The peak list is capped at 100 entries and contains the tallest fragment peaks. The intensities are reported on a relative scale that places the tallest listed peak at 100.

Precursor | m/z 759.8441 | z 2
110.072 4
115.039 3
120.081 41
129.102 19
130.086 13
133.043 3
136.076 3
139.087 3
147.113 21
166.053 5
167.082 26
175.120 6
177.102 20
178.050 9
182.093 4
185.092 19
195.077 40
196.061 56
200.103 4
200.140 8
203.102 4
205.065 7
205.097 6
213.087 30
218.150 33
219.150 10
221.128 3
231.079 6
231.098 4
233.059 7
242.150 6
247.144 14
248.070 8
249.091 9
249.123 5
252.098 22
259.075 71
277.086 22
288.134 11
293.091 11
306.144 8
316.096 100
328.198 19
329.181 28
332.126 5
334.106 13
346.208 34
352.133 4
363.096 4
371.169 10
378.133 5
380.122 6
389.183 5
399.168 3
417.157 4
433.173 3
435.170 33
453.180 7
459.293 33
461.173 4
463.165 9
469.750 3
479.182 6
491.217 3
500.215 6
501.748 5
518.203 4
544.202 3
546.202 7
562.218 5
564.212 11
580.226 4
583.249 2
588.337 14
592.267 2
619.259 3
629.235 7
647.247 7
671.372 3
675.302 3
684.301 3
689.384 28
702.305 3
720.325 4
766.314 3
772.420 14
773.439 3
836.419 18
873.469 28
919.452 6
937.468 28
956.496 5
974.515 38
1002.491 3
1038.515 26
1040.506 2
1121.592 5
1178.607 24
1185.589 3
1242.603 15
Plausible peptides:
- EM[Oxidation]GFTTM[Oxidation]TEIQAK (confidence 0.99)
Modified residues: oxidation on M2 and oxidation on M7
Elemental formula: C63H103N15O24S2
Calculated monoisotopic mass: 1517.6742 Da
Error: -0.4 ppm
Matched intensity: 69%
Precursor neutral mass: 1517.674 Da
Fragment annotation: immonium F 120.081 | y1-H2O 129.102 | y1-NH3 130.086 | y1 147.113 | int(GF-CO) 177.102 | int(TT-H2O) 185.092 | int(QA) 200.103 | y2-H2O 200.140 | int(TT) 203.102 | int(M[Oxidation]G) 205.065 | int(GF) 205.097 | b2-CH4SO 213.087 | y2 218.150 | int(FT-CO) 221.128 | int(TE) 231.098 | int(IQ) 242.150 | a2 249.091 | int(FT) 249.123 | b2-H2O 259.075 | b2 277.086 | int(GFT-H2O) 288.134 | int(GFT) 306.144 | b3-H2O 316.096 | y3-H2O 328.198 | y3-NH3 329.181 | b3 334.106 | y3 346.208 | int(M[Oxidation]GF) 352.133 | int(M[Oxidation]TE) 378.133 | int(M[Oxidation]GFT) 453.180 | y4 459.293 | b4-H2O 463.165 | int(TM[Oxidation]TE) 479.182 | int(M[Oxidation]TEI) 491.217 | b5-H2O 564.212 | y5 588.337 | y6-H2O 671.372 | y6 689.384 | b7-CH4SO 766.314 | y7-CH4SO 772.420 | y7 836.419 | y8-CH4SO 873.469 | y8-H2O 919.452 | y8 937.468 | y9-CH4SO 974.515 | y9 1038.515 | y10-CH4SO 1121.592 | y11-CH4SO 1178.607 | y10 1185.589 | y11 1242.603

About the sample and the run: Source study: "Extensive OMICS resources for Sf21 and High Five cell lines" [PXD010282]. The study covers Spodoptera frugiperda and Trichoplusia ni. Conditions of this sample: strain: Sf21; material: cells; extract: tryptic peptides, high pH reversed-phase prefractionated; method: MaxQuant Andromeda peak list, HCD FTMS. The proteins were cleaved with trypsin. Fragment m/z values are singly charged equivalents where a charge could be assigned, and as recorded otherwise.